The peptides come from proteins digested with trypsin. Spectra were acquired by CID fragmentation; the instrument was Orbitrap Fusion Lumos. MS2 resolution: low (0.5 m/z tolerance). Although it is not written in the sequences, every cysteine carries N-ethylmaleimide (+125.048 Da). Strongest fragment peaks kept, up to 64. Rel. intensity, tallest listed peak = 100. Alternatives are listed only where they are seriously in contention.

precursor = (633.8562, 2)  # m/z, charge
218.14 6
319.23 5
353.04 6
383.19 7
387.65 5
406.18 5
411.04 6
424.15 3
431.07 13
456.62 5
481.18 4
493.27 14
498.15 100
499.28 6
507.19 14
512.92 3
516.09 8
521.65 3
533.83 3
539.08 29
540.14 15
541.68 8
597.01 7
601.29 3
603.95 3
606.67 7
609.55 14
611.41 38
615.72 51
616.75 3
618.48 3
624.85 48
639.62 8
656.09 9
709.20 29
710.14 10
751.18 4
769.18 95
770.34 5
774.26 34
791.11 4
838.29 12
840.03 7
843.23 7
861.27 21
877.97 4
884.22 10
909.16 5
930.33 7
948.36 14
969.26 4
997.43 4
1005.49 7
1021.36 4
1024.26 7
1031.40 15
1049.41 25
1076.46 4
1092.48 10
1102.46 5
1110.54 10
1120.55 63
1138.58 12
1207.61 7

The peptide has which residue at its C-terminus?
Lysine, K.

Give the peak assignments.
218.14 [y2]; 319.23 [y3]; 406.18 [y4]; 493.27 [y5]; 656.09 [y6]; 769.18 [y7]; 884.22 [y8]; 997.43 [y9]; 1110.54 [y10]; 383.19 [b3]; 498.15 [b4]; 611.41 [b5]; 774.26 [b6]; 861.27 [b7]; 431.07 [b7++]; 948.36 [b8]; 1049.41 [b9]; 1120.55 [b10]; 751.18 [y7-H2O]; 481.18 [b4-NH3]; 843.23 [b7-H2O]; 930.33 [b8-H2O]; 1031.40 [b9-H2O]; 1102.46 [b10-H2O]; 1092.48 [y10-H2O or a10]; 624.85 [precursor-H2O++]; 770.34 [y7 isotope]

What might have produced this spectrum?
RLIDIYSSTAK - 0.99